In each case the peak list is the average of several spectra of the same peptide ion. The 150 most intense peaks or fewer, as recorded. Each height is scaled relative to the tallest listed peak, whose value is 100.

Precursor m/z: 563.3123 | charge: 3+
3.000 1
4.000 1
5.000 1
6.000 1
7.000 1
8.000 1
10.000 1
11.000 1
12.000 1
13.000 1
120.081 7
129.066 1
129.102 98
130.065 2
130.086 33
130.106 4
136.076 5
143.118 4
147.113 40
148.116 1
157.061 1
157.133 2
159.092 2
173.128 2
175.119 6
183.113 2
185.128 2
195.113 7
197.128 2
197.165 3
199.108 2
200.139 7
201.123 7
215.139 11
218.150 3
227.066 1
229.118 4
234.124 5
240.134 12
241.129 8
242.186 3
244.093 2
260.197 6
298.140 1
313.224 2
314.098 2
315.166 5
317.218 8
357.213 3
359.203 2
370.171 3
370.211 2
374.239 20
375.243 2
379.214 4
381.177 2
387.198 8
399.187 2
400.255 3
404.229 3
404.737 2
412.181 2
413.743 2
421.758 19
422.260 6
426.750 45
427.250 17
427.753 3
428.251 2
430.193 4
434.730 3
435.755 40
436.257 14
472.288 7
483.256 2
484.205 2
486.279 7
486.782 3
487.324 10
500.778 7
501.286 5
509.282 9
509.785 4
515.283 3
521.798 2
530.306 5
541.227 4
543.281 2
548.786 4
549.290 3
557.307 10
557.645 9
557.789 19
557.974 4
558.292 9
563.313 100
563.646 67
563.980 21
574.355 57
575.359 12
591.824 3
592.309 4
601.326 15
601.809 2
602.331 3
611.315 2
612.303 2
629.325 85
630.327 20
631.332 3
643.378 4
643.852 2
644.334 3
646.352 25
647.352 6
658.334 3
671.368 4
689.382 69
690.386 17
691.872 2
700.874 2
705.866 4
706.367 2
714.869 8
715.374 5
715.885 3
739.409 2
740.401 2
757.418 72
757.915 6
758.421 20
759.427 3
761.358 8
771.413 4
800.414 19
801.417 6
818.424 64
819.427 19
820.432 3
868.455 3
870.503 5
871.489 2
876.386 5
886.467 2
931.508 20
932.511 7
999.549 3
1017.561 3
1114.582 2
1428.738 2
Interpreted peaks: 129.102 y1-H2O, 130.086 y1-NH3, 130.106 y1-H2O+i, 147.113 y1, 148.116 y1+i, 173.128 int SL-CO, 183.113 int SL-H2O, 201.123 int SL, 241.129 b2-NH3, 242.186 y2-H2O, 260.197 y2, 315.166 b5(2+), 317.218 y3, 357.213 y4-NH3, 359.203 a3, 370.171 b3-NH3, 370.211 b6-H2O(2+), 374.239 y4, 375.243 y4+i, 379.214 b6(2+), 387.198 b3, 426.750 b7-H2O(2+), 427.250 b7-H2O(2+)+i, 427.753 b7-H2O(2+)+2i, 428.251 b7-H2O(2+)+3i, 435.755 b7(2+), 436.257 b7(2+)+i, 483.256 b4-NH3, 487.324 y5, 530.306 y10(2+), 548.786 b9-H2O(2+), 549.290 b9-H2O(2+)+i, 557.307 precursor-H2O(3+), 557.645 precursor-H2O(3+)+i, 557.789 b9(2+), 557.974 precursor-H2O(3+)+2i, 558.292 b9(2+)+i, 563.313 precursor(3+), 563.646 precursor(3+)+i, 563.980 precursor(3+)+2i, 574.355 y6, 575.359 y6+i, 601.326 a5, 602.331 a5+i, 611.315 b5-H2O, 612.303 b5-NH3, 629.325 b5, 630.327 b5+i, 631.332 b5+2i, 671.368 y7-H2O, 689.382 y7, 690.386 y7+i, 705.866 b13-H2O(2+), 706.367 b13-H2O(2+)+i, 714.869 b13(2+), 715.374 b13(2+)+i, 715.885 y13(2+), 739.409 b6-H2O, 757.418 b6, 758.421 b6+i, 759.427 b6+2i, 771.413 b14(2+), 800.414 y8-H2O, 801.417 y8-H2O+i, 818.424 y8, 819.427 y8+i, 820.432 y8+2i, 870.503 b7, 931.508 y9, 932.511 y9+i, 999.549 b8, 1114.582 b9, 1428.738 b13
Candidate: TRELEKLEN(deam)SLGGIK
Confidence: 99%
Mods: deamidation on N9
Cleavages seen: 12 of 14
From protein: Small ribosomal subunit protein uS2 (rpsB, P0A7V0)
Organism: Escherichia coli
Stretches of unproven order: T1-R2, L4-E5

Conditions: The sample originates from Escherichia coli. Precursor fragmentation: HCD.